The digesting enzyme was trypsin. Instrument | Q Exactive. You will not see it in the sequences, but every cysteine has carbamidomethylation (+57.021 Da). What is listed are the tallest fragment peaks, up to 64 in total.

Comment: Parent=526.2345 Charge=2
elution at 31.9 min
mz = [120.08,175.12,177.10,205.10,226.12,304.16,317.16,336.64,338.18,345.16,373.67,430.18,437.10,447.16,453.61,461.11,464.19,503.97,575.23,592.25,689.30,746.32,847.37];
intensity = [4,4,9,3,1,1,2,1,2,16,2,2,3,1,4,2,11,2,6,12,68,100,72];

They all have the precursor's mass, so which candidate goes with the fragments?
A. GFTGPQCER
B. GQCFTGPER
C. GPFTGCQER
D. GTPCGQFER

Selected: A, GFTGPQCER.

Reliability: near certain
Peaks accounted for: y6 746.32, y7 847.37, y5 689.30, y5++ 345.16, y4 592.25, y3 464.19, a2 177.10, y4-NH3 575.23, y1 175.12, immonium F 120.08, b2 205.10, y6++ 373.67, y3-NH3 447.16, y5-NH3++ 336.64, int PQ 226.12, y2 304.16